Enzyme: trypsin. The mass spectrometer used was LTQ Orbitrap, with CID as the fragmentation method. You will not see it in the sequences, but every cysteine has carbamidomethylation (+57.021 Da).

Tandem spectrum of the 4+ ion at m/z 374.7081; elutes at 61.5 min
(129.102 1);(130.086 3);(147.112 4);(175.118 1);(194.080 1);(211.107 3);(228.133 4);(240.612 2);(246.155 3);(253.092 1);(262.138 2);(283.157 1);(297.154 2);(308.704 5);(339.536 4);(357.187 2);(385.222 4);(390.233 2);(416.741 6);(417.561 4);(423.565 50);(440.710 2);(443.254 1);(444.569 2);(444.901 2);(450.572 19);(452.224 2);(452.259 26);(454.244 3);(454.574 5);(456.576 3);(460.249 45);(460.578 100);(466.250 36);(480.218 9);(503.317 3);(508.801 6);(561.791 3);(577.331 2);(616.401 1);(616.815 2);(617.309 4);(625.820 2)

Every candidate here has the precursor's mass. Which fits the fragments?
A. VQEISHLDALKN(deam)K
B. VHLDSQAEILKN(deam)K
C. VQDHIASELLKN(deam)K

VQDHIASELLKN(deam)K, choice C. b and y ions matched: 8 for A, 9 for B and 20 for C.

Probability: 99%
Annotation: y_1-H2O = 129.102 | y_1-NH3 = 130.086 | y_1 = 147.112 | b_2-NH3 = 211.107 | b_2 = 228.133 | b_4^2 = 240.612 | DH internal = 253.092 | y_2 = 262.138 | b_5^2 = 297.154 | y_5^2 = 308.704 | y_9^3 = 339.536 | y_10^3 = 385.222 | y_3 = 390.233 | y_7^2 = 416.741 | y_11^3 = 423.565 | b_8^2 = 440.710 | y_8-H2O^2 = 443.254 | b_12^3 = 450.572 | a_4 = 452.224 | y_8^2 = 452.259 | y_12^3 = 466.250 | b_4 = 480.218 | y_4 = 503.317 | y_9^2 = 508.801 | y_10^2 = 577.331 | y_5 = 616.401